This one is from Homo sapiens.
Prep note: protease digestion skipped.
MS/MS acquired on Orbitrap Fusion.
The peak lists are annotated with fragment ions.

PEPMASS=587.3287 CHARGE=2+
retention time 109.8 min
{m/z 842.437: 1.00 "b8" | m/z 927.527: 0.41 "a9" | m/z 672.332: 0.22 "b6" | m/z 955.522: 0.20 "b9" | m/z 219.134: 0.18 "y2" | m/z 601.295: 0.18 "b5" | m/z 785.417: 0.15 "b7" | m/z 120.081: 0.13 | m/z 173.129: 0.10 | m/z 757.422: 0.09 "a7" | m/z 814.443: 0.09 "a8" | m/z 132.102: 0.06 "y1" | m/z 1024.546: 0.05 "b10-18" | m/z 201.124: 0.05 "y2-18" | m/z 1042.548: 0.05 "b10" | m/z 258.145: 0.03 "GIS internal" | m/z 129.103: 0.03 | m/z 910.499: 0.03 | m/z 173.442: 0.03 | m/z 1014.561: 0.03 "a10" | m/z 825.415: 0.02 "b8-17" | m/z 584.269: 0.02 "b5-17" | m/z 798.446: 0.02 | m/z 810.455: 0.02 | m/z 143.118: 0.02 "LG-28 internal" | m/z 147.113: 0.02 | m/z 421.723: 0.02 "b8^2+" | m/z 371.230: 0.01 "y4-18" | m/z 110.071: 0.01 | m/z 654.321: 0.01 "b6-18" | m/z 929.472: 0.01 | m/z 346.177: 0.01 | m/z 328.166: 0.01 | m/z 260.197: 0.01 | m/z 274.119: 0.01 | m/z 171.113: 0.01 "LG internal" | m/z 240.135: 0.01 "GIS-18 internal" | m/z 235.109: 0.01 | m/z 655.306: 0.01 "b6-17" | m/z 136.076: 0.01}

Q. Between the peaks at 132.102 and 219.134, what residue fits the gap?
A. The distance between the peaks is 87.032, which fits the residue mass of serine (S), 87.032.

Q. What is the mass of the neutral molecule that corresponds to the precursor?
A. Computed: 1172.643 Da. Method: (m/z − 1.00728) × 2.

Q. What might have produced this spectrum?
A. {"RELSDALGISI": "99%"}

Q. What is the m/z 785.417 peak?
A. Peak m/z 785.417 -> b7: the first 7 residues (RELSDAL), charge 1+.

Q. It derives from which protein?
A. InaD-like protein (PATJ, Q8NI35), residues 1681 to 1691.

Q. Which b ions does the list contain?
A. b5, b6, b7, b8, b9 and b10.